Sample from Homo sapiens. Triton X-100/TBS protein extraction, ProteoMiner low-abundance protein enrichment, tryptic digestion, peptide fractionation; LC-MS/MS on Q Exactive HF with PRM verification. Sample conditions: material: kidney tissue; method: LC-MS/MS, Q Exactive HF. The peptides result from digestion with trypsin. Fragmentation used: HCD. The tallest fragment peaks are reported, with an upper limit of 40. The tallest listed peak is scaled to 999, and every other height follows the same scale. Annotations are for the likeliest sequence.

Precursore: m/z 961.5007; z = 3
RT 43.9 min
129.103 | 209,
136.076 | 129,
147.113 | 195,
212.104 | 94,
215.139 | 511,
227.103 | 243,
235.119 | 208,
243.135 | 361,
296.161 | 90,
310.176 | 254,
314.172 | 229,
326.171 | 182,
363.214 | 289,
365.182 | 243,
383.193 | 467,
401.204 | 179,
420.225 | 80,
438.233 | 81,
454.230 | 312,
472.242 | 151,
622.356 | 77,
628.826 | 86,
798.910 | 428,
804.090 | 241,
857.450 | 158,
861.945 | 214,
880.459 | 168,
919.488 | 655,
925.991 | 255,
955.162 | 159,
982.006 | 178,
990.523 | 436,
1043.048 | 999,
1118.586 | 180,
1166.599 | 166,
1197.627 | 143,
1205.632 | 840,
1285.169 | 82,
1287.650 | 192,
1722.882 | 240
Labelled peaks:
147.113  y1
310.176  y2
438.233  y3
622.356  y5
919.488  y8
990.523  y9
1118.586  y10
1722.882  y16
861.945  y16^2+
925.991  y17^2+
1043.048  y19^2+
1205.632  y22^2+
880.459  y25^3+
243.135  b2
314.172  b3
401.204  b4
472.242  b5
982.006  b19^2+
129.103  y1-18
420.225  y3-18
296.161  b3-18
383.193  b4-18
454.230  b5-18
215.139  a2
955.162  parent-18^3+
227.103  internal-PE
235.119  internal-PH
326.171  internal-PEV
363.214  internal-PHK
136.076  Imm-Y
ID: ELASAPEVPHKPAVEAHQAPEAALQYK via the M+1 peak 90%
Modifications: none
Calculated mass: 2880.4770 Da
Bond coverage: 14 of 26
Protein's organism: Homo sapiens
Neutral mass: 2881.480 Da (M+1 peak)